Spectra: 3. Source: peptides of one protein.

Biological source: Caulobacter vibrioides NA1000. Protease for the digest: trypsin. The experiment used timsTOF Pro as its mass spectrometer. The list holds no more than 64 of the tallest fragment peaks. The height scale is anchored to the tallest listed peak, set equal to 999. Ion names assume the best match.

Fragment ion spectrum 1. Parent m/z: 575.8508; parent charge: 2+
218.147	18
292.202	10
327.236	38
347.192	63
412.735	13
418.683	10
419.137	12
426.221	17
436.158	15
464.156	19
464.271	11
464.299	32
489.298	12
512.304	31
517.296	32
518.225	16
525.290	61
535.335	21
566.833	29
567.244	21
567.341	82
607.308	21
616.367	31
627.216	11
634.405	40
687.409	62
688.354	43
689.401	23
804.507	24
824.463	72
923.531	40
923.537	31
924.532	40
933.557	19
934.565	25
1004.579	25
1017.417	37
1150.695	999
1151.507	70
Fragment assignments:
- y2, 218.147
- b3, 327.236
- y3, 347.192
- y8(2+), 412.735
- b4, 464.299
- y5, 517.296
- b5, 535.335
- precursor-NH3(2+), 567.341
- y6, 616.367
- b6, 634.405
- y7, 687.409
- b8, 804.507
- y8, 824.463
- y9, 923.531
- y9 isotope, 924.532
- b9, 933.557
- b10, 1004.579
- precursor, 1150.695
Best hit: KVVHAVGIEAK - 0.99

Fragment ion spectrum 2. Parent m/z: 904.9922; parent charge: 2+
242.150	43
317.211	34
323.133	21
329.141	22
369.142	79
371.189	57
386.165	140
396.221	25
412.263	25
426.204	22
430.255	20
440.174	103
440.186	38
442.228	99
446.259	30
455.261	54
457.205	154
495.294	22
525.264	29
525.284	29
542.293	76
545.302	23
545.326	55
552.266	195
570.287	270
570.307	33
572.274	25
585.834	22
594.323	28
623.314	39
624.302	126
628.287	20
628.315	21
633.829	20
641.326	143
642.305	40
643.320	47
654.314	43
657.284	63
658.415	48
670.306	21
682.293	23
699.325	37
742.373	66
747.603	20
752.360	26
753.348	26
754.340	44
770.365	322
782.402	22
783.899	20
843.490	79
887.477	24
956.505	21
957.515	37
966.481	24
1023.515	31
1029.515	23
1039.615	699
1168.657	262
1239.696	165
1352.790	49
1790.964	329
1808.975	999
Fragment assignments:
- int QI, 242.150
- b4-NH3, 369.142
- b4, 386.165
- b5-NH3, 440.174
- y4, 446.259
- b5, 457.205
- int PVGQI, 495.294
- a6, 542.293
- y5, 545.326
- b6, 570.287
- b7-H2O, 623.314
- b7-NH3, 624.302
- b7, 641.326
- y6, 658.415
- a8, 742.373
- b8-H2O, 752.360
- b8-NH3, 753.348
- b8, 770.365
- y8, 843.490
- b10, 966.481
- b11, 1023.515
- y10, 1039.615
- y11, 1168.657
- y12, 1239.696
- y13, 1352.790
- precursor, 1808.975
Best hit: QAADALAEPVGQIVEAVK - 0.99

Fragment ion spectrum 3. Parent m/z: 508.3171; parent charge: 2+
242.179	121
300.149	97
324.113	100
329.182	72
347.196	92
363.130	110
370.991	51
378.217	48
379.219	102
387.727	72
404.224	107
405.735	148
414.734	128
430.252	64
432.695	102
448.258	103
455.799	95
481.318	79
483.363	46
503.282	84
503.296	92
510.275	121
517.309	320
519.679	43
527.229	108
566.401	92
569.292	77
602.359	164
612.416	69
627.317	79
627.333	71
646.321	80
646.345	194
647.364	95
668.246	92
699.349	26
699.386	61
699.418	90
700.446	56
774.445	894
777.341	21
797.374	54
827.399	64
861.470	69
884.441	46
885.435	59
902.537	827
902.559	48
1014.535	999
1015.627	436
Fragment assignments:
- y7-NH3(2+), 379.219
- y7(2+), 387.727
- y4, 404.224
- b4-H2O, 481.318
- y5, 517.309
- b5, 612.416
- y6, 646.345
- y7, 774.445
- y8, 902.537
- precursor, 1015.627
Best hit: IKKEIGTAR - 0.99

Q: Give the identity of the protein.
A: Cell shape-determining protein MreB (mreB, A0A0H3C7V4).

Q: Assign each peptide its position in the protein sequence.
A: KVVHAVGIEAK (48-58), IKKEIGTAR (215-223), QAADALAEPVGQIVEAVK (254-271).

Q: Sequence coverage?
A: Coverage 11% (38/347 residues).